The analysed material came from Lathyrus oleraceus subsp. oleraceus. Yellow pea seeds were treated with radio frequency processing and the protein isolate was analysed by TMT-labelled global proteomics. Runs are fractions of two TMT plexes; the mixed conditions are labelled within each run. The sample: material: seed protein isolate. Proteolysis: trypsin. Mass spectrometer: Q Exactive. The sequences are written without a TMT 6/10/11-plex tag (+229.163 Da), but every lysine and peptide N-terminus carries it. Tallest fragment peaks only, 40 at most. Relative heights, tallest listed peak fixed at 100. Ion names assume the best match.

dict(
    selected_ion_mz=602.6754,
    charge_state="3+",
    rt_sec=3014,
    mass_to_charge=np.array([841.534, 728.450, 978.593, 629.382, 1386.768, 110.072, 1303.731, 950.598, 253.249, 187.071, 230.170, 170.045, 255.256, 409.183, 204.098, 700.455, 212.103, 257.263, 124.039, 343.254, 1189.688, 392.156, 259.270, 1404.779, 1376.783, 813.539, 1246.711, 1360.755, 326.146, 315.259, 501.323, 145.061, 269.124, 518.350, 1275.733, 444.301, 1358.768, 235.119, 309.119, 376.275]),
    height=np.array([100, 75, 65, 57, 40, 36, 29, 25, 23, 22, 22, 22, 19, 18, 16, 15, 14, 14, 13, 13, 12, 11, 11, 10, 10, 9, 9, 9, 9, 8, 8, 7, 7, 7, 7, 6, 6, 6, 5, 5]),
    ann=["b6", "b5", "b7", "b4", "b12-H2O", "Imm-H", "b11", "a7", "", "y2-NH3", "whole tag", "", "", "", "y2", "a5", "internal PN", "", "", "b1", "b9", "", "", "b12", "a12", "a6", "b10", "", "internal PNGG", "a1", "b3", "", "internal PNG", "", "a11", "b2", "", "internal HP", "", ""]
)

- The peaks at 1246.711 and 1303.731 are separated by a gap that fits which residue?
  That is a gap of 57.020, so it matches glycine (G) (residue mass 57.021).

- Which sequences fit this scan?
  ITGQVLHPNGGTVVNA
Certainty: near certain

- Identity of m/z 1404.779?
  At m/z 1404.779 the ion is b12, which denotes the first 12 residues (ITGQVLHPNGGT), charge 1+.

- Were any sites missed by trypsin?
  No missed cleavages.

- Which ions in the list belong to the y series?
  y2.